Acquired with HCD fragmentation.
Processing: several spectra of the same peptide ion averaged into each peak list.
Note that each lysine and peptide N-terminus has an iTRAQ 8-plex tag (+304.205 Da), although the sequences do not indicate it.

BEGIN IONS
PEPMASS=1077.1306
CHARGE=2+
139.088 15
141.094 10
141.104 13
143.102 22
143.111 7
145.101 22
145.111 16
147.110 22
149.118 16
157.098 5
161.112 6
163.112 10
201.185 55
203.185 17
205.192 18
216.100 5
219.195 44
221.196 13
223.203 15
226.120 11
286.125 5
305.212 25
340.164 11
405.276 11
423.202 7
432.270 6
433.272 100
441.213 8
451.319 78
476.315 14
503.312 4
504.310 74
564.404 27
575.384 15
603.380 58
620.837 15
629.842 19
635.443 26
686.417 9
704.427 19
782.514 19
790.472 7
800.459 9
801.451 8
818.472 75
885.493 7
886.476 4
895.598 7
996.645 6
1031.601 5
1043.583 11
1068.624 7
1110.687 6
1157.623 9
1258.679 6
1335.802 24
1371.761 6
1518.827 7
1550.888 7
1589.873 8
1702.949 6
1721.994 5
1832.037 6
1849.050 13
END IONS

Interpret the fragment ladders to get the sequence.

The precursor appears at m/z 1077.1306 with charge 2+; its neutral mass is 2152.247 Da.

y-ion ladder, read starting at the C-terminus, from H2O plus a proton (19.018):
y1 451.319: +432.301 = K(+304.21)
y2 564.404: +113.085 = L/I
y3 635.443: +71.039 = A
y4 782.514: +147.071 = F
y5 895.598: +113.084 = L/I
y6 996.645: +101.047 = T
y7 1110.687: +114.042 = N
y9 1335.802: +225.115 = a gap that may be P + Q (this step gives no order)
y11 1550.888: +215.086 = a gap that may be N + T, or Q + S (this step gives no order)
From the last y ion to the whole peptide (MH+): 602.37 = an unread stretch

Series: b; read from: N-terminus; start: a proton (1.007):
b1 433.272: +432.265 = Q with the terminal +304.21
b2 504.310: +71.038 = A
b3 603.380: +99.070 = V
b4 704.427: +101.047 = T
b5 818.472: +114.045 = N
b7 1043.583: +225.111 = a gap that may be P + Q (this step gives no order)
b8 1157.623: +114.040 = N
b9 1258.679: +101.056 = T
b10 1371.761: +113.082 = L/I
b11 1518.827: +147.066 = F
b12 1589.873: +71.046 = A
b13 1702.949: +113.076 = L/I
MH+ less water exceeds the last b ion by 432.29, corresponding to K(+304.21)

Sequence with mass gaps: QAVTN[225.111]NTLFALK. L stands for leucine or isoleucine, which have the same mass.

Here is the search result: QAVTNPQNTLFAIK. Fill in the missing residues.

225.111 Da is PQ, whose residues add up to 225.111.
Peptide mass: 2152.247 Da (calculated).

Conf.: 99%
Fragment assignments:
m/z 451.319: y1
m/z 564.404: y2
m/z 635.443: y3
m/z 782.514: y4
m/z 895.598: y5
m/z 996.645: y6
m/z 1110.687: y7
m/z 1335.802: y9
m/z 1550.888: y11
m/z 433.272: b1
m/z 504.310: b2
m/z 603.380: b3
m/z 704.427: b4
m/z 818.472: b5
m/z 1043.583: b7
m/z 1157.623: b8
m/z 1258.679: b9
m/z 1371.761: b10
m/z 1518.827: b11
m/z 1589.873: b12
m/z 1702.949: b13
m/z 686.417: b4-H2O
m/z 800.459: b5-H2O
m/z 801.451: b5-NH3
m/z 405.276: a1
m/z 476.315: a2
m/z 575.384: a3
m/z 790.472: a5
m/z 1068.624: prec-NH3++
m/z 216.100: int(TN)
m/z 226.120: int(PQ)
m/z 340.164: int(NPQ)
m/z 441.213: int(TNPQ)
m/z 305.212: intact tag